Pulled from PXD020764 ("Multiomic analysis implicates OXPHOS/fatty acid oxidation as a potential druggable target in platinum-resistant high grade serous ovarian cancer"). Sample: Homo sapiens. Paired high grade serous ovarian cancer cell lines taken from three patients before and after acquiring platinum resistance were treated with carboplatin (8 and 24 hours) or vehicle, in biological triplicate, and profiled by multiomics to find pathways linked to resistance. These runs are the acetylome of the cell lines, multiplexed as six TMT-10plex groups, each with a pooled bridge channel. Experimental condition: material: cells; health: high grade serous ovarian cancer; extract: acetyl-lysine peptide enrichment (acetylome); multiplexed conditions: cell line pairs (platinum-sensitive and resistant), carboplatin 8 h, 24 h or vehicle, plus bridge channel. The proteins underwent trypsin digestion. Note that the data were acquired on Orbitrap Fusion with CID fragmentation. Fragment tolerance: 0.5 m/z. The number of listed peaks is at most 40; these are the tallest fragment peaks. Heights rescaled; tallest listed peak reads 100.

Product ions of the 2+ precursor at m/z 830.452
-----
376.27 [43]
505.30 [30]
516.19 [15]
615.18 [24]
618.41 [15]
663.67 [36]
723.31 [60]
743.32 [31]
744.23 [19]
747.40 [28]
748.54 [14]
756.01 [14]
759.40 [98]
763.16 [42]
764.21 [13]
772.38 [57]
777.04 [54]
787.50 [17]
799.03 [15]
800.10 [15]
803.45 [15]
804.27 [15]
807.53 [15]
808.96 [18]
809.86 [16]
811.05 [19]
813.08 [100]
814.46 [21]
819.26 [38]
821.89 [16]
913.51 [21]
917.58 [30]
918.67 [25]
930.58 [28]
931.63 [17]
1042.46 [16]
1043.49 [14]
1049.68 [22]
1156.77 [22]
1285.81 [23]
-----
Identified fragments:
- y1 +K(tmt), 376.27
- y2 +E, 505.30
- y3 +L, 618.41
- y4 +E, 747.40
- y5 +K(ac), 917.58
- b5, 516.19
- b7 +QV, 743.32
- b8 +K(ac), 913.51
- b9 +E, 1042.46
- b7 isotope, 744.23
- y4 isotope, 748.54
Potential peptides:
  (ac)-ASSDIQVK(ac)ELEK(tmt): 0.99
Mods: acetylation on the N-terminus, acetylation on K8 and a TMT 6/10/11-plex tag on K12
Formula: C69[13C]4H123N16[15N]O26
Explained intensity: 23%
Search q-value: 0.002
Protein's organism: Homo sapiens
Observed mass: 1658.889 Da